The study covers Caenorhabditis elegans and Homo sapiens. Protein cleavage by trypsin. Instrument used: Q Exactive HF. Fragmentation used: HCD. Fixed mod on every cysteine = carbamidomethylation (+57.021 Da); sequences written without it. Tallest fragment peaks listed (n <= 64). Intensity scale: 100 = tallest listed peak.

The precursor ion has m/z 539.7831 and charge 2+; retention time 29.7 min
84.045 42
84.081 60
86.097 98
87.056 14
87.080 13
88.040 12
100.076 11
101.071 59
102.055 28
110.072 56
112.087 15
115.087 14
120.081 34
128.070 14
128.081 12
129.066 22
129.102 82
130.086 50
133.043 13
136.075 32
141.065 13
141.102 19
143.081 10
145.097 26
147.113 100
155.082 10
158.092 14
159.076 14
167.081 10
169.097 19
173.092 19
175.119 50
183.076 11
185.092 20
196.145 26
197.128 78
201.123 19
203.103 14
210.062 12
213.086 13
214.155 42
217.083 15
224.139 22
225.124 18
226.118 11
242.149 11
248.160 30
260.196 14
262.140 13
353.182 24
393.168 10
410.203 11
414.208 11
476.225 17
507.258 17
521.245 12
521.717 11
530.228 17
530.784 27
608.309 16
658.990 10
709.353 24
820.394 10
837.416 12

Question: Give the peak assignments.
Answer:
84.05,imm Q-NH3
84.08,imm K-NH3
86.10,imm L/I
101.07,a1
129.10,y1-H2O
130.09,y1-NH3
133.04,imm C(cam)
147.11,y1
214.16,a2
224.14,b2-H2O
225.12,b2-NH3
242.15,b2
248.16,y2
353.18,b3-NH3
410.20,y7-H2O++
507.26,y4
530.78,prec-H2O++
608.31,y5
709.35,y6
820.39,y7-NH3
837.42,y7

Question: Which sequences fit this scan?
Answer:
1) QLQTTCVTK	99%

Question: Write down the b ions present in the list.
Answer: b2.

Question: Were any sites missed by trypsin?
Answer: Missed sites: 0.